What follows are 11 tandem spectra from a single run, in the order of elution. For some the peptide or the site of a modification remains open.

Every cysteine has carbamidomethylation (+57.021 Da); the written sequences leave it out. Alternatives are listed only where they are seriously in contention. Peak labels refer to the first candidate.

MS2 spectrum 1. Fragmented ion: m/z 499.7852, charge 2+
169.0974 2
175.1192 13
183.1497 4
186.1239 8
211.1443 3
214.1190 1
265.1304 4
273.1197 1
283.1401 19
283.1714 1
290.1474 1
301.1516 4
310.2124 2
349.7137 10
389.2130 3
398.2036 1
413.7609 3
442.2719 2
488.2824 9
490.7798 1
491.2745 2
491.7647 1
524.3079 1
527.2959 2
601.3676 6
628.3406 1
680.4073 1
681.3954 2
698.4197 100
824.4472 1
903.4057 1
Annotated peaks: 175.1192 y1, 290.1474 y2, 389.2130 y3, 488.2824 y4, 601.3676 y5, 698.4197 y6, 349.7137 y6++, 413.7609 y7++, 442.2719 y8++, 301.1516 b3, 398.2036 b4, 824.4472 b8, 273.1197 y2-NH3, 680.4073 y6-H2O, 681.3954 y6-NH3, 283.1401 b3-H2O, 490.7798 parent-H2O++, 491.2745 parent-NH3++, 183.1497 PI-CO internal, 186.1239 GK internal, 211.1443 PI internal, 310.2124 PIV internal, 524.3079 PIVVD internal
Sequences that fit:
1) N[+0.9840]GKPIVVDR, probability 0.99
Modifications: deamidation on N1 | Precursor mass error: +0.2 ppm | Bond coverage: 8 of 8 | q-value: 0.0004 | Species: Aquifex aeolicus

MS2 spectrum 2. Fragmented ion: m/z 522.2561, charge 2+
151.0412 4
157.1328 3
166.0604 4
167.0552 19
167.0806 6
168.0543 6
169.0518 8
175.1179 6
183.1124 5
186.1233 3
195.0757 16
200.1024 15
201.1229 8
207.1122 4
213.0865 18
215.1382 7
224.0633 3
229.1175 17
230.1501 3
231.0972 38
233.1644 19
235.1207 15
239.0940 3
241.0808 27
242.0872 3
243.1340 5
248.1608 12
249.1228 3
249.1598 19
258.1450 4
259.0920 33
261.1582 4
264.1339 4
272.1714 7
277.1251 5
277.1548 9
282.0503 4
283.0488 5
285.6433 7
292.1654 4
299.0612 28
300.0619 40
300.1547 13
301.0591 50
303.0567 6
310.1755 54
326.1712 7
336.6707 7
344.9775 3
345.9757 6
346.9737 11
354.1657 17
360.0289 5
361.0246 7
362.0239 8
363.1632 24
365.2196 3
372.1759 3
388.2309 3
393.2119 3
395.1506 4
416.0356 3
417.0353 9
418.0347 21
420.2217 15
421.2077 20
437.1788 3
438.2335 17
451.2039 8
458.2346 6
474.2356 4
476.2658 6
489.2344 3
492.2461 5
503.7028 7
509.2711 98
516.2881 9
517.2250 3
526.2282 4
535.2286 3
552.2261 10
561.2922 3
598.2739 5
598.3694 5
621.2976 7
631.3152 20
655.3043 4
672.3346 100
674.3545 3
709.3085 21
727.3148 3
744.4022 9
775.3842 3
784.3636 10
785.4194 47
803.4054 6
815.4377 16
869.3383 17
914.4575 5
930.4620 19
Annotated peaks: 310.1755 y2, 438.2335 y3, 509.2711 y4, 672.3346 y5, 336.6707 y5++, 785.4194 y6, 393.2119 y6++, 914.4575 y7, 259.0920 b2, 372.1759 b3, 292.1654 y2-H2O, 420.2217 y3-H2O, 421.2077 y3-NH3, 492.2461 y4-NH3, 655.3043 y5-NH3, 241.0808 b2-H2O, 354.1657 b3-H2O, 517.2250 b4-H2O, 231.0972 a2, 363.1632 YAQ internal, 526.2282 YAQY internal
Sequences that fit:
1) EELYAQYK, probability 0.99
Modifications: none | Precursor mass error: +0.5 ppm | Bond coverage: 6 of 7 | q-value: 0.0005 | Species: Aquifex aeolicus | Cleavage: one end was not made by the enzyme

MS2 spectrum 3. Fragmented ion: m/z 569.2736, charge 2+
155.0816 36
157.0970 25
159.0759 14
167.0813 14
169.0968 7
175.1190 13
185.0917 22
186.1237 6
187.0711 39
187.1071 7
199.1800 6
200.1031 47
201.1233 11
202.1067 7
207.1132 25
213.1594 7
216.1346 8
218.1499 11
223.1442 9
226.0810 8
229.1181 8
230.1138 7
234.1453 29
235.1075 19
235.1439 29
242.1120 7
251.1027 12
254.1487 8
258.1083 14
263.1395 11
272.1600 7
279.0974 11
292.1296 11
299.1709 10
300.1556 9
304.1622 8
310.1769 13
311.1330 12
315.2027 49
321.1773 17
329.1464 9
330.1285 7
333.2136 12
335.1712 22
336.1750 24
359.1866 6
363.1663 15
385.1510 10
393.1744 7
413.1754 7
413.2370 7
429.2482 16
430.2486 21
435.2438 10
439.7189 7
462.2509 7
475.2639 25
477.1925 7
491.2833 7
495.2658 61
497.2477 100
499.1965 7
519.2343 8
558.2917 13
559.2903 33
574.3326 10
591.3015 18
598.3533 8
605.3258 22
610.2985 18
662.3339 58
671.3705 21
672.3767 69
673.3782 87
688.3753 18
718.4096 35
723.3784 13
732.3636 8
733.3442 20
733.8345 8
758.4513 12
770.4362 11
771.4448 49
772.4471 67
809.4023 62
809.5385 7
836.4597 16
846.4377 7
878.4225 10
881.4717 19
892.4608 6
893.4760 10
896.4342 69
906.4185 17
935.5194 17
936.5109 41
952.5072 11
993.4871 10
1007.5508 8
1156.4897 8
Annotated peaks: 234.1453 y2, 333.2136 y3, 462.2509 y4, 591.3015 y5, 662.3339 y6, 809.4023 y7, 896.4342 y8, 993.4871 y9, 497.2477 y9++, 242.1120 b3, 329.1464 b4, 216.1346 y2-H2O, 315.2027 y3-H2O, 878.4225 y8-H2O, 439.7189 y8-H2O++, 311.1330 b4-H2O, 330.1285 AEE internal
Sequences that fit:
1) SGPSFAEEVSK, probability 0.99
Modifications: none | Precursor mass error: -2.0 ppm | Bond coverage: 8 of 10 | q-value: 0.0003 | Species: Aquifex aeolicus | Cleavage: one end was not made by the enzyme

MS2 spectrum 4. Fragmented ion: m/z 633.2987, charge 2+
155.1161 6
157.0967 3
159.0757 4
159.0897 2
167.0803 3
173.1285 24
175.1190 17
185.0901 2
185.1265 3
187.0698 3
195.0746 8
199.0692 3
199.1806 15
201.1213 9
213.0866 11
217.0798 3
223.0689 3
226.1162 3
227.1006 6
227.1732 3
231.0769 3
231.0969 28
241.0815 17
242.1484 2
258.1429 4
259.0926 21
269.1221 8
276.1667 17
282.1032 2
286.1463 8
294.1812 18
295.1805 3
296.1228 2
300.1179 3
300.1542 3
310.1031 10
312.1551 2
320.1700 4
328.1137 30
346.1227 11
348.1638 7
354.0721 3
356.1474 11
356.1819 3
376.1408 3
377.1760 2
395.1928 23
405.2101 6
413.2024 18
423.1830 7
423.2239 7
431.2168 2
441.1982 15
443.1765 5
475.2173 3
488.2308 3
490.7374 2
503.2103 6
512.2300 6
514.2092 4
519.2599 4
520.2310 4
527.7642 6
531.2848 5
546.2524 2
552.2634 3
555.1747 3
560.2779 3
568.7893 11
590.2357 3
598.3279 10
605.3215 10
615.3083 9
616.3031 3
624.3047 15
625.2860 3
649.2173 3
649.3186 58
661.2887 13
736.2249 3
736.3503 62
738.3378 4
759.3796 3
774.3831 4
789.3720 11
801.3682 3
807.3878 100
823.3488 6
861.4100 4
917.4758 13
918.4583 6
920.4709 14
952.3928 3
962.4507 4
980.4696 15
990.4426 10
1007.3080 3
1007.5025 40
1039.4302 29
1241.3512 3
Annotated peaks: 294.1812 y2, 423.2239 y3, 552.2634 y4, 649.3186 y5, 736.3503 y6, 807.3878 y7, 920.4709 y8, 1007.5025 y9, 259.0926 b2, 346.1227 b3, 405.2101 y3-H2O, 789.3720 y7-H2O, 395.1928 y7-H2O++, 241.0815 b2-H2O, 328.1137 b3-H2O, 441.1982 b4-H2O, 512.2300 b5-H2O, 231.0969 a2, 157.0967 SP-CO internal, 159.0757 AS internal, 167.0803 SP-H2O internal, 173.1285 SI-CO internal, 185.0901 SP internal, 185.1265 IA internal, 199.0692 ES-H2O internal, 201.1213 SI internal, 217.0798 ES internal, 227.1006 PE internal, 356.1474 PEE internal, 443.1765 SPEE internal, 503.2103 PEEF internal
Sequences that fit:
1) EESIASPEEFK, probability 0.99
Modifications: none | Precursor mass error: +0.4 ppm | Bond coverage: 8 of 10 | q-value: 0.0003 | Species: Aquifex aeolicus | Cleavage: one end was not made by the enzyme

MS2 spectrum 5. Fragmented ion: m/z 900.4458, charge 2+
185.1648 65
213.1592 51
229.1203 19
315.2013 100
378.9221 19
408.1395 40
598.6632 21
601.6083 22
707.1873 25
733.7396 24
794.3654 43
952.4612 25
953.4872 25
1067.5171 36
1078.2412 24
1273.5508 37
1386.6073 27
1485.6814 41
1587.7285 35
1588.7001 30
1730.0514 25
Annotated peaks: 315.2013 y3, 1067.5171 y10, 1587.7285 y14, 794.3654 y14++, 213.1592 b2, 1386.6073 b12, 1485.6814 b13, 185.1648 a2, 408.1395 YED internal
Sequences that fit:
1) VIYEDLN[+0.9840]GNTHEVPAK, probability 0.55
2) VIYEDLNGN[+0.9840]THEVPAK, probability 0.25
The peaks do not settle the modification site.

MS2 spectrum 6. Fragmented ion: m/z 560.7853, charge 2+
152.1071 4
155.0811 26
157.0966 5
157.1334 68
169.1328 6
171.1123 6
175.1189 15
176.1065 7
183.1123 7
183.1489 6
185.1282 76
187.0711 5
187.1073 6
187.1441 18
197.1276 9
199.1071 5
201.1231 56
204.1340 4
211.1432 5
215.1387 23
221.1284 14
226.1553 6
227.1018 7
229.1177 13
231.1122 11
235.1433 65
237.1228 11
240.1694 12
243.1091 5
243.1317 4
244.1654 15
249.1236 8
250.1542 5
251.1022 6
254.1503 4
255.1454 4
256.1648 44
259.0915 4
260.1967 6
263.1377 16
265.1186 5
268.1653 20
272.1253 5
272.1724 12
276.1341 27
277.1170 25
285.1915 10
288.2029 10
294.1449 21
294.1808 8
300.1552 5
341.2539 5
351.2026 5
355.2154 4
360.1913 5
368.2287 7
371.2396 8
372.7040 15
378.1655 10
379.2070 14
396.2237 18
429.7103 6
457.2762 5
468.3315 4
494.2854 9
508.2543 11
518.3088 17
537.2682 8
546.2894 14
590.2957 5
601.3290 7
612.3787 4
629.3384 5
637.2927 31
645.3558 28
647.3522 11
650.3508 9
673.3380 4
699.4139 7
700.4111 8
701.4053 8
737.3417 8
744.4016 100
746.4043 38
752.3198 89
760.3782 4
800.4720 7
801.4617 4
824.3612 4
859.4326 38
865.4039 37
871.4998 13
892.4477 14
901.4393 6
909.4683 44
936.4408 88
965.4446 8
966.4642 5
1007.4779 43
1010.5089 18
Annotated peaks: 175.1189 y1, 379.2070 y3, 508.2543 y4, 637.2927 y5, 752.3198 y6, 865.4039 y7, 936.4408 y8, 1007.4779 y9, 185.1282 b2, 256.1648 b3, 157.1334 a2, 300.1552 AID internal
Sequences that fit:
1) IAAIDEEFGR, probability 0.99
Modifications: none | Precursor mass error: +0.0 ppm | Bond coverage: 8 of 9 | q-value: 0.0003 | Species: Aquifex aeolicus | Cleavage: one end was not made by the enzyme

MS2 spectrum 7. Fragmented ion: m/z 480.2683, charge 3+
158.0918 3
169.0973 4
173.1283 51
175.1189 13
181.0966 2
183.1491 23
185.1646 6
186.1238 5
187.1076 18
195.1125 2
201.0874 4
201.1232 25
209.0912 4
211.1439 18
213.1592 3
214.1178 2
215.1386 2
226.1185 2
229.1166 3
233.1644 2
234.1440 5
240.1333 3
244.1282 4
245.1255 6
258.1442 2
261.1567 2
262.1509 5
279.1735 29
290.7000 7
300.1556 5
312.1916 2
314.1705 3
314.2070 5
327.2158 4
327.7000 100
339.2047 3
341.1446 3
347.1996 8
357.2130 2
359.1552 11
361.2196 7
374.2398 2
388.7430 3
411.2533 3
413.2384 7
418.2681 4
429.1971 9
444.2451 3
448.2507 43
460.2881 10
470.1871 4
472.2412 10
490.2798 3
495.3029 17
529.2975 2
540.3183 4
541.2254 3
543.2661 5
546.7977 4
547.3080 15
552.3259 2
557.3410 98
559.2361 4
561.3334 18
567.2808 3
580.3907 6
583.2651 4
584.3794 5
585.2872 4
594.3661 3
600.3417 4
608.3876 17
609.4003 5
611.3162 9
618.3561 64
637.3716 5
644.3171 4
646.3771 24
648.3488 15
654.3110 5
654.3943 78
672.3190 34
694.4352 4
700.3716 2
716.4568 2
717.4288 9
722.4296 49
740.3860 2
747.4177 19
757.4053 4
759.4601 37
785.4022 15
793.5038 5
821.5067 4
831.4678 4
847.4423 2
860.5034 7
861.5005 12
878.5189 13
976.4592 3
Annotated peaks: 175.1189 y1, 347.1996 y3, 460.2881 y4, 557.3410 y5, 279.1735 y5++, 654.3943 y6, 327.7000 y6++, 244.1282 b2, 359.1552 b3, 472.2412 b4, 672.3190 b6, 785.4022 b7, 546.7977 b10++, 158.0918 y1-NH3, 540.3183 y5-NH3, 637.3716 y6-NH3, 878.5189 y8-H2O, 226.1185 b2-H2O, 341.1446 b3-H2O, 654.3110 b6-H2O, 444.2451 a4, 757.4053 a7, 300.1556 DIA internal, 312.1916 PLT internal, 314.1705 IAE internal, 357.2130 KDI internal, 429.1971 DIAE internal
Sequences that fit:
1) DKDIAEIPPLTAR, probability 0.99
Modifications: none | Precursor mass error: +0.2 ppm | Bond coverage: 9 of 12 | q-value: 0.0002 | Species: Aquifex aeolicus | Cleavage: one end was not made by the enzyme

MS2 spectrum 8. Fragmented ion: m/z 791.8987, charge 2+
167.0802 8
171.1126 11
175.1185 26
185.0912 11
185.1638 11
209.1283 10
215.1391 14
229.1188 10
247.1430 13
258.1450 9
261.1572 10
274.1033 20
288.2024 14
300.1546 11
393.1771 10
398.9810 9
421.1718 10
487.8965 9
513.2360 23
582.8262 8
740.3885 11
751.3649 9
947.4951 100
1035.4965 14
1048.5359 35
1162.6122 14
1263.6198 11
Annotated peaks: 175.1185 y1, 288.2024 y2, 751.3649 y6, 947.4951 y8, 1048.5359 y9, 274.1033 b3, 421.1718 b4, 393.1771 a4, 215.1391 LT internal, 261.1572 FL internal, 300.1546 GEI internal
Sequences that fit:
1) SGEFLTPVYNGEIR at M+1, probability 0.99
Modifications: none | Bond coverage: 7 of 13 | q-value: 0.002 | Species: Aquifex aeolicus

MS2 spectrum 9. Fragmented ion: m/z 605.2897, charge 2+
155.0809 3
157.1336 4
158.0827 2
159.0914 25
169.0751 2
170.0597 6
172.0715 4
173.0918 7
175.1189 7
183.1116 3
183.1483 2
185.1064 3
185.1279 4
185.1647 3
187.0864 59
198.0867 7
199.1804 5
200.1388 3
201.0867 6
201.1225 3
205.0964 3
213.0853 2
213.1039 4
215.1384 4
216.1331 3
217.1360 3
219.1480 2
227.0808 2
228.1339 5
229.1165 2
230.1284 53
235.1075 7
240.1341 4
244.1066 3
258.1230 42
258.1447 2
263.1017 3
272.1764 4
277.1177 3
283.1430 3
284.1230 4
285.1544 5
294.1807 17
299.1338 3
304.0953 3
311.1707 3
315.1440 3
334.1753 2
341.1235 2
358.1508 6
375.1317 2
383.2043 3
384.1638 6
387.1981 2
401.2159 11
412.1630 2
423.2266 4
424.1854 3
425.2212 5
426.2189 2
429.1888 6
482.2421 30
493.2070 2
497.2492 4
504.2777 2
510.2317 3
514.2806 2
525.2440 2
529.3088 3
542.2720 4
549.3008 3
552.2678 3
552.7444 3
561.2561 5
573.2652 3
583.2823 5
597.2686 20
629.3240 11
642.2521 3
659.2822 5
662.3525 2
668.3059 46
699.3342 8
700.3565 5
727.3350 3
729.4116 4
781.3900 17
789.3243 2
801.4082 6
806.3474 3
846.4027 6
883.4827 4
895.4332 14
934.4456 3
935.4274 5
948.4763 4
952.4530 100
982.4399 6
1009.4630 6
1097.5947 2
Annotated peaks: 294.1807 y2, 425.2212 y3, 482.2421 y4, 597.2686 y5, 668.3059 y6, 781.3900 y7, 895.4332 y8, 952.4530 y9, 258.1230 b2, 315.1440 b3, 429.1888 b4, 542.2720 b5, 934.4456 y9-H2O, 935.4274 y9-NH3, 561.2561 y10-NH3++, 412.1630 b4-NH3, 525.2440 b5-NH3, 230.1284 a2, 157.1336 IA-CO internal, 172.0715 GN internal, 185.1279 IA internal, 200.1388 NI-CO internal, 228.1339 NI internal, 244.1066 WG internal, 285.1544 GNI internal, 304.0953 DGM internal, 358.1508 WGN internal, 375.1317 ADGM internal, 159.0914 immonium W
Sequences that fit:
1) AWGNIADGMFK, probability 0.99
Modifications: none | Precursor mass error: +0.0 ppm | Bond coverage: 8 of 10 | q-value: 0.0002 | Species: Aquifex aeolicus | Cleavage: one end was not made by the enzyme

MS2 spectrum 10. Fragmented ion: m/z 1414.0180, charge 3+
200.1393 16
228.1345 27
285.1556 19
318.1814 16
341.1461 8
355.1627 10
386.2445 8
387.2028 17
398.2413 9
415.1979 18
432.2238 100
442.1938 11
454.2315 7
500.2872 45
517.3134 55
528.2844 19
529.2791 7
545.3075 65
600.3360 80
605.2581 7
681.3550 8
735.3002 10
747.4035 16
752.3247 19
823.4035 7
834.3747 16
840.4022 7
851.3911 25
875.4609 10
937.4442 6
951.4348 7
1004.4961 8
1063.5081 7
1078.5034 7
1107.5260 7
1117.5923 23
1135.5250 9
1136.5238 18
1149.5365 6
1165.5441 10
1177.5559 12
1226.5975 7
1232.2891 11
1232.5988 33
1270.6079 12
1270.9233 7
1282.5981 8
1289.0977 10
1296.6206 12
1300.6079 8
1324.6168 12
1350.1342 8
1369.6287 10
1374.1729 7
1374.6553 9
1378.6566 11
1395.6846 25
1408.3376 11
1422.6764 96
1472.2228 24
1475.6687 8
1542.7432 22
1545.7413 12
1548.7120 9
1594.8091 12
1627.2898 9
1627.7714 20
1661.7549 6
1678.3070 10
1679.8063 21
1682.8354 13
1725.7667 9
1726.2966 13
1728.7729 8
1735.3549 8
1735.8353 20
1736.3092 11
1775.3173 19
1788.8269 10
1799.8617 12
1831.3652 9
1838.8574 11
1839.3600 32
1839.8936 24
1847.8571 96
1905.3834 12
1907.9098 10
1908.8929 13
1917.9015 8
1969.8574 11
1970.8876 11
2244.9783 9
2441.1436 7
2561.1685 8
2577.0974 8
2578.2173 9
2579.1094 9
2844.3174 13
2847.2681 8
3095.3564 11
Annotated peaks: 600.3360 y5, 747.4035 y6, 875.4609 y7, 1004.4961 y8, 1117.5923 y9, 1232.5988 y10, 1542.7432 y12, 1679.8063 y13, 840.4022 y13++, 1907.9098 y15, 1289.0977 y21++, 1374.1729 y23++, 1472.2228 y25++, 1545.7413 y26++, 1627.2898 y27++, 1847.8571 y31++, 318.1814 b3, 432.2238 b4, 545.3075 b5, 1149.5365 b10, 1296.6206 b11, 1395.6846 b12, 2844.3174 b25, 1422.6764 b25++, 1726.2966 y29-NH3++, 1838.8574 y31-H2O++, 1839.3600 y31-NH3++, 415.1979 b4-NH3, 528.2844 b5-NH3, 1378.6566 b12-NH3, 517.3134 a5, 200.1393 IN-CO internal, 228.1345 IN internal, 285.1556 GIN internal, 341.1461 PEN internal, 355.1627 PQE internal, 398.2413 GINI internal, 442.1938 PENT internal, 454.2315 NIPE internal, 605.2581 PENTY internal, 752.3247 PENTYF internal
Sequences that fit:
1) FGINIPENTYFVPGLHNTTTDEVHFYDLEQFPQEVK at M+1, probability 0.99
Modifications: none | Bond coverage: 19 of 35 | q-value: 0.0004 | Species: Aquifex aeolicus

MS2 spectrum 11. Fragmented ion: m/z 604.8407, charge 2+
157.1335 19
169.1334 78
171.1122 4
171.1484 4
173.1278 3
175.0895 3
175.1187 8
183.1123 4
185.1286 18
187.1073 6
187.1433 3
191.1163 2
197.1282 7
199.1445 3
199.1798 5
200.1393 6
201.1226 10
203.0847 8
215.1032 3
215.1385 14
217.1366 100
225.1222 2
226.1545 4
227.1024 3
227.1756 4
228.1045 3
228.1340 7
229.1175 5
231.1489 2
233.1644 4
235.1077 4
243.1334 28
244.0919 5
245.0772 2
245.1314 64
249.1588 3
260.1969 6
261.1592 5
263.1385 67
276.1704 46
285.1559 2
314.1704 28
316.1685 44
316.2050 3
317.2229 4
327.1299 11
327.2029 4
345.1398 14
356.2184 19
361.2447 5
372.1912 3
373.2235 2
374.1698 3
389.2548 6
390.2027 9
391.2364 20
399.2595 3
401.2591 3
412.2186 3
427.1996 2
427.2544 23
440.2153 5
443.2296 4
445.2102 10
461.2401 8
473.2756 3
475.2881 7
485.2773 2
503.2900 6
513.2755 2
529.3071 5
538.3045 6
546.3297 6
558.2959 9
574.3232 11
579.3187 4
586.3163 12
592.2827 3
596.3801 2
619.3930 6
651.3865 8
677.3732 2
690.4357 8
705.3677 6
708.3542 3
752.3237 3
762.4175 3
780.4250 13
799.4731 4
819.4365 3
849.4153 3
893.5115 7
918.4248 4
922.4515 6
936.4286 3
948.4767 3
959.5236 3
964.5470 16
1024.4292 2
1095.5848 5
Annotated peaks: 263.1385 y2, 391.2364 y3, 538.3045 y4, 651.3865 y5, 780.4250 y6, 893.5115 y7, 964.5470 y8, 1095.5848 y9, 245.1314 b2, 316.1685 b3, 558.2959 b5, 373.2235 y3-H2O, 762.4175 y6-H2O, 217.1366 a2, 314.1704 ALE internal, 356.2184 LEL internal, 372.1912 ELF-H2O internal, 389.2548 LFK internal, 390.2027 ELF internal, 427.2544 ALEL internal, 445.2102 MALE internal
Sequences that fit:
1) IMALELFKPF, probability 0.99
Modifications: none | Precursor mass error: -0.5 ppm | Bond coverage: 8 of 9 | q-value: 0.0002 | Species: Aquifex aeolicus | Cleavage: one end was not made by the enzyme

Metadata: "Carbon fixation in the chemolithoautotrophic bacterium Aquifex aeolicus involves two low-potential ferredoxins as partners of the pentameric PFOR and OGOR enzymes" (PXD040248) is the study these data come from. The sample analysed here came from Aquifex aeolicus. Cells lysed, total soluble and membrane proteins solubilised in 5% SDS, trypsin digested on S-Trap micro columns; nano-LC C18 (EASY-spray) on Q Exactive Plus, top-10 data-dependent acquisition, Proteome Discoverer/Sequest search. Recorded for this sample: strain: VF5; material: cells; medium: SME mineral medium with thiosulfate under H2/CO2; time: late exponential phase; extract: total protein extract (5% SDS), S-Trap digestion. The protease used was trypsin. Precursors were fragmented using HCD.